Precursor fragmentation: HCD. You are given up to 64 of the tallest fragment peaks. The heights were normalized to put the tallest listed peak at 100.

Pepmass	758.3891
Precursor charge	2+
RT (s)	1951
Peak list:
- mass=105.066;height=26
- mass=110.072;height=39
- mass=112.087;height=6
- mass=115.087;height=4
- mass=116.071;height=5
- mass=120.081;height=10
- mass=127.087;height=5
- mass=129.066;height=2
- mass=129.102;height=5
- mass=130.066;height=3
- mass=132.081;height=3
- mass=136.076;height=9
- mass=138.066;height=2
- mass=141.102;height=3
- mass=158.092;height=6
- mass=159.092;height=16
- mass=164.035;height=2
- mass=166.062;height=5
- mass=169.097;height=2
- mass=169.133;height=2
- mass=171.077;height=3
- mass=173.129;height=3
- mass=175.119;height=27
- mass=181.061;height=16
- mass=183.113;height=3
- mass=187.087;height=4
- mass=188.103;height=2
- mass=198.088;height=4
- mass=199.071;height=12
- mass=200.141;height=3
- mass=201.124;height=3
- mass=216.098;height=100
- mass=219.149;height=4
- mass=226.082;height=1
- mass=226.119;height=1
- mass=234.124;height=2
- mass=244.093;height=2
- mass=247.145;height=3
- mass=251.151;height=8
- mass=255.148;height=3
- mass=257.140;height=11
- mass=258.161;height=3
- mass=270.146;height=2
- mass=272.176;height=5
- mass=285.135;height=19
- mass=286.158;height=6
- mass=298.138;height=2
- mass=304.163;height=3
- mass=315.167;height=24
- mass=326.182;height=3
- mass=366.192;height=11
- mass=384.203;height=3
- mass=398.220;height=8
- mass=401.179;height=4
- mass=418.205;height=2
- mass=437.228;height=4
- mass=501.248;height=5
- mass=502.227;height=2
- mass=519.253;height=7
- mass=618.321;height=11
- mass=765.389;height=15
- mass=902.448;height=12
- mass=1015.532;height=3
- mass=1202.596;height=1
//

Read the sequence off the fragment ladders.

Charge 2+ and m/z 758.3891 put the neutral mass of the precursor at 1514.764 Da.

y series, C-terminal residue first, counted from water plus a proton (19.018):
y1 175.119: +156.101 = R
y2 304.163: +129.044 = E
y3 418.205: +114.042 = N
y4 519.253: +101.048 = T
y5 618.321: +99.068 = V
y6 765.389: +147.068 = F
y7 902.448: +137.059 = H
y8 1015.532: +113.084 = L/I
Mass difference, last y ion to MH+: 500.24 = residues not identified by this step

b ions: N-terminus first, starting mass one proton (1.007):
b2 216.098: +215.091 = maybe N + T, or Q + S; order not shown
b3 315.167: +99.069 = V
b4 501.248: +186.081 = W

Result: [215.091 Da]VWLHFVTNER, incomplete where a mass is shown. I and L are not distinguished.

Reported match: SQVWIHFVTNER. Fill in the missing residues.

The gap of 215.091 is SQ, calculated 215.091.
The peptide's calculated mass is 1514.763 Da.

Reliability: firm, 99%
Fragment assignments:
ion	m/z
b2+	216.10
immonium H	110.07
y1+	175.12
b3+	315.17
internal HF	285.14
immonium W	159.09
y6+	765.39
y7+	902.45
b2-NH3+	199.07
internal HF-CO	257.14
y5+	618.32
immonium F	120.08
internal IHF	398.22
internal IH	251.15
y4+	519.25
internal VW	286.16
immonium R-NH3	112.09
y1-NH3+	158.09
b4+	501.25
y3-NH3+	401.18
internal FV-CO	219.15
internal WIH	437.23
b2-H2O+	198.09
y8+	1015.53
internal VT-H2O	183.11
internal VT-CO	173.13
internal HFV	384.20
internal VW-CO	258.16
y2+	304.16
internal VT	201.12
internal FV	247.15
internal NE	244.09
y4-NH3+	502.23
a2+	188.10
y3+	418.21
b3-NH3+	298.14
internal NE-H2O	226.08